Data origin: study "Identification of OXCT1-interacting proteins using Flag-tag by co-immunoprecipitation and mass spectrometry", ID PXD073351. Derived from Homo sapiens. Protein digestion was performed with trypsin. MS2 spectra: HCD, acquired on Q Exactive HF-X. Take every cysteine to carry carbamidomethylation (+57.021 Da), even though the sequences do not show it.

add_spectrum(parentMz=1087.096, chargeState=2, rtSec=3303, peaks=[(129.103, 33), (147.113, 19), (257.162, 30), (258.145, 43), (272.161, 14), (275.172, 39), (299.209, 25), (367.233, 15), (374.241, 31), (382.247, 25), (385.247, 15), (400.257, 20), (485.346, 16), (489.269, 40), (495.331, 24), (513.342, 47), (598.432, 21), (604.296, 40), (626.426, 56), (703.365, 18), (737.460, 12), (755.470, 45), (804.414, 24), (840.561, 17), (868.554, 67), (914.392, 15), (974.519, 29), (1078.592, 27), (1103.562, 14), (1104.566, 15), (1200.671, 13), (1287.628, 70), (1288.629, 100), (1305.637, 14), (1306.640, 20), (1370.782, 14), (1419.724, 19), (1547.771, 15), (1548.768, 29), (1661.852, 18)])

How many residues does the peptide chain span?
19 amino acid residues.

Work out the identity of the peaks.
m/z 1288.629: y11-H2O isotope
m/z 1287.628: y11-H2O
m/z 868.554: b8
m/z 626.426: b6
m/z 513.342: b5
m/z 755.470: b7
m/z 258.145: y2-NH3
m/z 604.296: y5
m/z 489.269: y4
m/z 275.172: y2
m/z 129.103: y1-H2O
m/z 374.241: y3
m/z 257.162: y2-H2O
m/z 974.519: y9
m/z 1078.592: precursor-NH3(2+)
m/z 299.209: b3
m/z 382.247: b4-H2O
m/z 804.414: y7
m/z 495.331: b5-H2O
m/z 598.432: a6
m/z 1306.640: y11 isotope
m/z 400.257: b4
m/z 147.113: y1
m/z 703.365: y6
m/z 840.561: a8
m/z 485.346: a5
m/z 385.247: int GLTL
m/z 1104.566: y10 isotope
m/z 1547.771: y13
m/z 272.161: int GLT
m/z 1305.637: y11
m/z 1103.562: y10
m/z 737.460: b7-H2O

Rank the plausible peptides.
KGLTLIELW(ox)EGLTVDDVQK, very likely, 90%